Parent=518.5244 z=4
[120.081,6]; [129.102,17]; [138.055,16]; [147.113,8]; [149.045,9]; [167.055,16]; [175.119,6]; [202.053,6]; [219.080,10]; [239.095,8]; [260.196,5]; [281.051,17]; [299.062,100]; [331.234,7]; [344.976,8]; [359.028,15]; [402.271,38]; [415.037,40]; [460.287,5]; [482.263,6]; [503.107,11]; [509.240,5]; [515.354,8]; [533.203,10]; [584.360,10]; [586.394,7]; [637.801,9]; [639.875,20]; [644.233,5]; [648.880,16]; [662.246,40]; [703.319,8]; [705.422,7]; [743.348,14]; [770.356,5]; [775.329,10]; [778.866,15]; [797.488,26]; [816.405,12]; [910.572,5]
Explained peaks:
m/z 147.11: y1 +K
m/z 260.20: y2 +L
m/z 331.23: y3 +A
m/z 402.27: y4 +A
m/z 515.35: y5 +I
m/z 586.39: y6 +A
m/z 797.49: y8 +PN
m/z 910.57: y9 +L
m/z 584.36: y11 2+ +EK
m/z 648.88: y12 2+ +E
m/z 705.42: y13 2+ +L
m/z 533.20: b4
m/z 662.25: b5 +E
m/z 775.33: b6 +L
m/z 637.80: b10 2+
m/z 743.35: b12 2+ +PN
m/z 778.87: b13 2+ +A
m/z 129.10: y1-H2O
m/z 639.88: y12-H2O 2+
m/z 644.23: b5-H2O
m/z 770.36: b13-NH3 2+
Proposed peptides:
#1 KEC[+57.0215]DELEEKLPNAIAALK 0.99
PTMs: carbamidomethylation on C3
Monoisotopic mass: 2070.0667 Da
Precursor error: +0.9 ppm
Share of listed intensity explained: 48%
Bond coverage: 12 of 17
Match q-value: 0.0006
Protein match: Mitotic chromosome and X-chromosome-associated protein mix-1 (mix-1, Q09591)
Position in protein: 860-877
Species: Caenorhabditis elegans
Measured neutral mass: 2070.068 Da
Order taken from the database: K1-D4, E8-K9, P11-N12

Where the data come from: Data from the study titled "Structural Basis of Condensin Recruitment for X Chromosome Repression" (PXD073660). The analysed material came from Caenorhabditis elegans. The sample: treatment: BS3 cross-linking; dose: 0.5 mM BS3; extract: in-gel trypsin digest of cross-linked bands. The peptides result from digestion with trypsin. Note that the instrument was Orbitrap Ascend.